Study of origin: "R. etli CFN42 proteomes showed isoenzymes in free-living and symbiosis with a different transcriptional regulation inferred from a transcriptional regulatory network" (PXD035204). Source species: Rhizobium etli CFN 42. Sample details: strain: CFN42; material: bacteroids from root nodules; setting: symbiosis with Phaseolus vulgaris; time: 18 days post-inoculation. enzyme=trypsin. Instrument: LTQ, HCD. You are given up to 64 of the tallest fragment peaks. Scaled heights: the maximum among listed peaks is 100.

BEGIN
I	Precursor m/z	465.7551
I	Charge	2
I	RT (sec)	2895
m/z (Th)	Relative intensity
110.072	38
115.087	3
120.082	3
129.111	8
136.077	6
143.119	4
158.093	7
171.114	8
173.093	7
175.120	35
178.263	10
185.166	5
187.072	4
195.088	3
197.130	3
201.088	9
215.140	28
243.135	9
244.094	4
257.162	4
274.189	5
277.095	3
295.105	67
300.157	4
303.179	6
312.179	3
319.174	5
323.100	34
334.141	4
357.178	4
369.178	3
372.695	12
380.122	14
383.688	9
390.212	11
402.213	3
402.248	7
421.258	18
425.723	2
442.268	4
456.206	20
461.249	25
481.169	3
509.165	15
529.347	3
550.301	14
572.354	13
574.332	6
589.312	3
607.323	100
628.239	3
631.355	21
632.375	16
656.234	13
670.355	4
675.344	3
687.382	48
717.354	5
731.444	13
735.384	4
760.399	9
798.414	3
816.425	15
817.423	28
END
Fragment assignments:
| m/z | ion |
|---|---|
| 175.120 | y1+ |
| 319.174 | y3+ |
| 390.212 | y4+ |
| 461.249 | y5+ |
| 574.332 | y6+ |
| 631.355 | y7+ |
| 760.399 | y8+ |
| 817.423 | y9+ |
| 171.114 | b2+ |
| 300.157 | b3+ |
| 357.178 | b4+ |
| 158.093 | y1-NH3+ |
| 143.119 | a2+ |
| 244.094 | GEG internal |
Likeliest peptide: LGEGLAASGR
Estimated confidence: almost certain
Formula: C38H67N13O14; Matched intensity: 21%; Bond coverage: 8 of 9; Taxon: Rhizobium etli; Precursor neutral mass: 929.496 Da